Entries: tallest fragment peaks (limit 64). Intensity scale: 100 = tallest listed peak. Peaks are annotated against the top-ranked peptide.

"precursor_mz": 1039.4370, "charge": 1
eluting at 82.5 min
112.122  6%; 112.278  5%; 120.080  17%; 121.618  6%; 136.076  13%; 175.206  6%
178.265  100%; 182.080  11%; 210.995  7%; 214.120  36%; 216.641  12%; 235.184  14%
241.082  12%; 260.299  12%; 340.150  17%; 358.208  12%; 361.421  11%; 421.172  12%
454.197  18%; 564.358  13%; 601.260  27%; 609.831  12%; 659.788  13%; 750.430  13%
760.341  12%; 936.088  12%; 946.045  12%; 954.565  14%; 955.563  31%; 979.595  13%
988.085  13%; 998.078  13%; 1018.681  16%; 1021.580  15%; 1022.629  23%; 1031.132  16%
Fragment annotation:
b5 601.260
b4 454.197
immonium F 120.080
b3 340.150
immonium Y 136.076
y3-18 421.172
b2 241.082
y1 182.080
Best hit: [Gln->pyro-Glu]-QEVNFQEY
Confidence in the match: 99%
Molecular formula: C47H62N10O17; Monoisotopic mass: 1038.4294 Da; Error: +0.3 ppm; Matched intensity: 21%; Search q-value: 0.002; Residues whose order the peaks leave open: Q1-E2, Q6-E7

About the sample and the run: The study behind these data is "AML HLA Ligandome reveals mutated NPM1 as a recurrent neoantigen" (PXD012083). Origin (species): Homo sapiens. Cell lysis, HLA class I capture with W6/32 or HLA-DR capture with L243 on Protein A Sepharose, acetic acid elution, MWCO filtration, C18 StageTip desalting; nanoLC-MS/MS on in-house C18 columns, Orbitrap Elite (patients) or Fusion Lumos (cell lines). Recorded for this sample: clinical group: acute myeloid leukemia; extract: HLA-bound peptides (immunoprecipitation). Undigested sample; no protease applied. Fragmentation type: HCD.